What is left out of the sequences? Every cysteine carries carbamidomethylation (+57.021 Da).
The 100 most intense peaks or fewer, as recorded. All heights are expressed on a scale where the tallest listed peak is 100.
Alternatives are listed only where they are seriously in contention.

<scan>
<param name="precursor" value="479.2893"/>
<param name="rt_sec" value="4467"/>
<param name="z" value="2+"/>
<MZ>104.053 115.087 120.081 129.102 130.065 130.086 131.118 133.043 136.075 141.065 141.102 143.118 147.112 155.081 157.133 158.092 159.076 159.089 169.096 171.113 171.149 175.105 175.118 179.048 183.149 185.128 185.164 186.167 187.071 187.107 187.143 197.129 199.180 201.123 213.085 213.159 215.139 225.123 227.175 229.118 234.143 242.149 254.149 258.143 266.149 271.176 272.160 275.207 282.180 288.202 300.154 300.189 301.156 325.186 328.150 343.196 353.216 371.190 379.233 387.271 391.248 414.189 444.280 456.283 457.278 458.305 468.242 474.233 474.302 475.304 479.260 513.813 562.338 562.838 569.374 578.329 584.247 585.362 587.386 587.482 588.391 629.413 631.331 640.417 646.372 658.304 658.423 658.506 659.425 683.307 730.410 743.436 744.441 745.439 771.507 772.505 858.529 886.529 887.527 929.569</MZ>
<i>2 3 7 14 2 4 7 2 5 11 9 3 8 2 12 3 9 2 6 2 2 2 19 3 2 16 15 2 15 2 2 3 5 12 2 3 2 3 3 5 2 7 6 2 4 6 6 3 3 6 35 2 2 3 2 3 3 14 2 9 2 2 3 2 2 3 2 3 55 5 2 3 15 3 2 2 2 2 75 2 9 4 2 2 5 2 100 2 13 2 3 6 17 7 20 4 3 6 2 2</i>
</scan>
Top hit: ADIALSVLR - 99%
Modifications: none
Elemental formula: C42H76N12O13
Calculated monoisotopic mass: 956.5655 Da
Error: -1.5 ppm
Intensity explained: 67%
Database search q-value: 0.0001
Neutral mass: 956.564 Da
Order not fixed by the main ion series: none
Fragment matches: internal IA-CO = 157.133, y1-NH3 = 158.092, a2 = 159.076, internal SV-H2O = 169.096, y1 = 175.118, internal IA = 185.128, internal VL-CO = 185.164, internal VL-CO isotope = 186.167, b2 = 187.071, internal SV = 187.107, internal LS = 201.123, internal VL = 213.159, internal DI = 229.118, y2-NH3 = 271.176, a3 = 272.160, internal LSV-H2O = 282.180, y2 = 288.202, b3 = 300.154, internal LSV = 300.189, b3 isotope = 301.156, a4 = 343.196, b4 = 371.190, y3 = 387.271, y4-NH3 = 457.278, y4 = 474.302, y4 isotope = 475.304, y5-H2O = 569.374, y5 = 587.386, y5 isotope = 588.391, y6-H2O = 640.417, y6 = 658.423, y6 isotope = 659.425, y7 = 771.507, y7 isotope = 772.505, y8 = 886.529, y8 isotope = 887.527

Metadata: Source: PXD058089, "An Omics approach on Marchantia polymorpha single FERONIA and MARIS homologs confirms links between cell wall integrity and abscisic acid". Sampled organism(s): Marchantia polymorpha. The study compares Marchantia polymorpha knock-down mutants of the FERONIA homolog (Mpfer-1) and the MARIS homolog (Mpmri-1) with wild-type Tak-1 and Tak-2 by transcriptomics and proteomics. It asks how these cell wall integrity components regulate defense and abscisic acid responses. Cleavage enzyme: trypsin. How were the spectra acquired? On Q Exactive Plus, using HCD.